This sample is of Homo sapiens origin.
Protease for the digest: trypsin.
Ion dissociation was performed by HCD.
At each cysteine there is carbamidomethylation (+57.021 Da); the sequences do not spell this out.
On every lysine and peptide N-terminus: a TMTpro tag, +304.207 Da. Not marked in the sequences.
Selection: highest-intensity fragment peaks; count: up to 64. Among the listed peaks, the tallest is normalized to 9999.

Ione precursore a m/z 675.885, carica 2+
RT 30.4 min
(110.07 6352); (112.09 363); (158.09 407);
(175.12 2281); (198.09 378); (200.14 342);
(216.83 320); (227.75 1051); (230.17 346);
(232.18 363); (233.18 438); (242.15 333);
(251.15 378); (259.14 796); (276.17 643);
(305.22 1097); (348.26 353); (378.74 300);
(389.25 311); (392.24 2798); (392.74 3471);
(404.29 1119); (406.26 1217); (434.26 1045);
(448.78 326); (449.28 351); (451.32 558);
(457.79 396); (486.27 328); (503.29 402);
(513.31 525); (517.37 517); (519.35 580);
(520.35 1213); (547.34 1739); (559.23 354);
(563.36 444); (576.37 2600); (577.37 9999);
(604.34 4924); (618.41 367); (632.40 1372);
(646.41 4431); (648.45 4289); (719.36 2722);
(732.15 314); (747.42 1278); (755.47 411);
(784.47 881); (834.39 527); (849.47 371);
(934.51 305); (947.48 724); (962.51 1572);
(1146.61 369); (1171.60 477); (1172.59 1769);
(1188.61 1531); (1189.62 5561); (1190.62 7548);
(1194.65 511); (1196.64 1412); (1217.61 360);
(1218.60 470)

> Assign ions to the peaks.
y1 = 175.12, y2 = 276.17, y3 = 389.25, y4 = 503.29, y5 = 604.34, y6 = 719.36, y7 = 834.39, y8 = 947.48, b1 = 404.29, b2 = 517.37, b3 = 632.40, b4 = 747.42, b6 = 962.51, y1-NH3 = 158.09, y2-NH3 = 259.14, y4-NH3 = 486.27, imm R-NH3 = 112.09, cleaved tag = 305.22

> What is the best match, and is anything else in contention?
{"VIDDTNITR": 0.99}

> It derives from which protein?
Keratin, type I cytoskeletal 18 (KRT18, P05783), residues 188 to 196.